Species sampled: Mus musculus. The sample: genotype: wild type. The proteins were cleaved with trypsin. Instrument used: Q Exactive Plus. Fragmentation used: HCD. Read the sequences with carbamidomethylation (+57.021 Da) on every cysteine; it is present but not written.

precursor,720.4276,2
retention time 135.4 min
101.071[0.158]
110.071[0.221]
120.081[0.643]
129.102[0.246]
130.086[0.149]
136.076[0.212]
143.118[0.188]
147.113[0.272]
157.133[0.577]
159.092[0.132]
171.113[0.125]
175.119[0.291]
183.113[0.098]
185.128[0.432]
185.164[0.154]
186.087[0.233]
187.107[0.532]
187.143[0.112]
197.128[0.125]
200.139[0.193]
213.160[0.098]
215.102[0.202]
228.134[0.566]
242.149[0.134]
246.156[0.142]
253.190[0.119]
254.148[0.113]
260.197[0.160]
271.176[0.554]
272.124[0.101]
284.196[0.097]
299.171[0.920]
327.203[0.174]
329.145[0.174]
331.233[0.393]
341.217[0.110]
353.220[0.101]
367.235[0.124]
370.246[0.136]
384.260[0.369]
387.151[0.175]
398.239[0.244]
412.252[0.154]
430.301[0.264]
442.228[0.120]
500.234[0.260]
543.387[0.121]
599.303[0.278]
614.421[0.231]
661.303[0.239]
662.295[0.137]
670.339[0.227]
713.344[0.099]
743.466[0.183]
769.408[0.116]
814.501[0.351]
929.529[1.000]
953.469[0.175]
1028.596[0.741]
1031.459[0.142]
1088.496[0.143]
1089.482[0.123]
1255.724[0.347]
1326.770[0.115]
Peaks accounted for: y1 +K = 147.11, y2 +I = 260.20, y8 = 1028.60, y11 +QGL = 1326.77, b2 +LQ = 242.15, b3 +G = 299.17, b4 +L = 412.25, y1-H2O = 129.10, y1-NH3 = 130.09, y3-H2O = 370.25, a3 = 271.18, a4 = 384.26, internal EAQ = 329.15, Imm-Q = 101.07
Top hit: LQGLREAQRQIK (firm, 99%)
Mods: none | Calculated mass: 1438.8368 Da | Precursor error: +2.6 ppm | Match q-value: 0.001 | Taxon: Mus musculus | Precursor neutral mass: 1438.841 Da | Residues whose order the peaks leave open: R5-Q10